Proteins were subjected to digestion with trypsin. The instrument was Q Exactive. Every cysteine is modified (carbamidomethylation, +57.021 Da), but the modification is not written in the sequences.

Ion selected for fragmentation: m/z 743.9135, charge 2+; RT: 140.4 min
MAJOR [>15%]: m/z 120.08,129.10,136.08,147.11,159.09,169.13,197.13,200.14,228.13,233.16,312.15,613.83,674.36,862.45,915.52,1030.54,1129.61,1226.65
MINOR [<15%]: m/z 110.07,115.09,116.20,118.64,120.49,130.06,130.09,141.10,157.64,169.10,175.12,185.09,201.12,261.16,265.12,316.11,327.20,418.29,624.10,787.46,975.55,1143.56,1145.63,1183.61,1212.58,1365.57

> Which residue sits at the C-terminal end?
The residue is lysine (K).

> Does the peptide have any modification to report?
No, there is none to report.

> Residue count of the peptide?
The peptide is 13 residues long.

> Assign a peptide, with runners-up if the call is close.
IFPVDQLVDEAIK
Estimated confidence: high

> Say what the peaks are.
147.11: y(1), 674.36: y(6), 787.46: y(7), 915.52: y(8), 1030.54: y(9), 1129.61: y(10), 1226.65: y(11), 613.83: y(11)++, 261.16: b(2), 129.10: y(1)-H2O, 130.09: y(1)-NH3, 233.16: a(2), 169.13: internal-PV-CO, 197.13: internal-PV, 312.15: internal-PVD, 316.11: internal-DEA, 120.08: imm F

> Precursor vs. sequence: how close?
The error is +3.1 ppm relative to the theoretical m/z of 743.9112.